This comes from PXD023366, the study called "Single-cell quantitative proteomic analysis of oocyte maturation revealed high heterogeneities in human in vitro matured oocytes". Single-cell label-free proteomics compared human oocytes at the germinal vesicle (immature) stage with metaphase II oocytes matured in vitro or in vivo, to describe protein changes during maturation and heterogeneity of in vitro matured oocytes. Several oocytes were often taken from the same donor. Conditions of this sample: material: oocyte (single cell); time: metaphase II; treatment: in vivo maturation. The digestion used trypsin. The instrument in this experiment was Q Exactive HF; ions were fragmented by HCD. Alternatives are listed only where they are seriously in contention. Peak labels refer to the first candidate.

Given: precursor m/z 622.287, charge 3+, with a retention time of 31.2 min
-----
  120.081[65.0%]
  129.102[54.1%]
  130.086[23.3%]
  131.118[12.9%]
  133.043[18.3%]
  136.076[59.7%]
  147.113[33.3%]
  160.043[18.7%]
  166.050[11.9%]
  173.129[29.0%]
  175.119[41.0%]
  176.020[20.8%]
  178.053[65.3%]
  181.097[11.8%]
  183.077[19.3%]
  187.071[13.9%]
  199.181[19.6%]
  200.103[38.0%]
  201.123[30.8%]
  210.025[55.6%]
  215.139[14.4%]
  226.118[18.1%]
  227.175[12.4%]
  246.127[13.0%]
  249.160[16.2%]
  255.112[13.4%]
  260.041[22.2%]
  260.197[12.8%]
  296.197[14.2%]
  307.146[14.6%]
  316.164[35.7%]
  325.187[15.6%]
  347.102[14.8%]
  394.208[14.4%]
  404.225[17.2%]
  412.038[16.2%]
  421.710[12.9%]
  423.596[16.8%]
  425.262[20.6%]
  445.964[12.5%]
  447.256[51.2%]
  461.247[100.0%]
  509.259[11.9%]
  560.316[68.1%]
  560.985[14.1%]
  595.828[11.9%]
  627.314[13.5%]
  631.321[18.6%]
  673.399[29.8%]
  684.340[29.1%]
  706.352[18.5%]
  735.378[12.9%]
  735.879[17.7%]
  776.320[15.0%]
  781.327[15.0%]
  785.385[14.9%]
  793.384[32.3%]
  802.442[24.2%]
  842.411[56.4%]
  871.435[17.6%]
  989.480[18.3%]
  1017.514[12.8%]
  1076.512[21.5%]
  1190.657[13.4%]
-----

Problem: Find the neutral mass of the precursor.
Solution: 1863.839 Da, from (m/z − 1.00728) × 3.

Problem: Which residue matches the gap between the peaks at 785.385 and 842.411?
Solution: The two peaks differ by 57.026; this matches glycine (G), residue mass 57.021.

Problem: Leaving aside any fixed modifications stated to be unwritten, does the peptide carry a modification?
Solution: Yes, it carries carbamidomethylation on C4.

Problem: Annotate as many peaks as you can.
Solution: 175.119 = y1 | 425.262 = y3 | 627.314 = y5 | 684.340 = y6 | 785.385 = y7 | 842.411 = y8 | 421.710 = y8++ | 989.480 = y9 | 1076.512 = y10 | 201.123 = b2 | 296.197 = b3-H2O | 173.129 = a2 | 347.102 = int C[Carbamidomethyl]GE | 120.081 = F immonium | 133.043 = C(cam) immonium

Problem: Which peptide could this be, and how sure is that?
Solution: LSLC[Carbamidomethyl]GEESFGTGSDHIR 0.99

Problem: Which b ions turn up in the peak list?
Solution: b2.

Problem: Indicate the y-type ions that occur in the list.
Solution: y1, y3, y5, y6, y7, y8, y9 and y10.

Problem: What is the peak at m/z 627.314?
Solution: The ion y5 accounts for m/z 627.314: the last 5 residues (SDHIR), charge 1+.

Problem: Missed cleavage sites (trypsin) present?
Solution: Count: 0.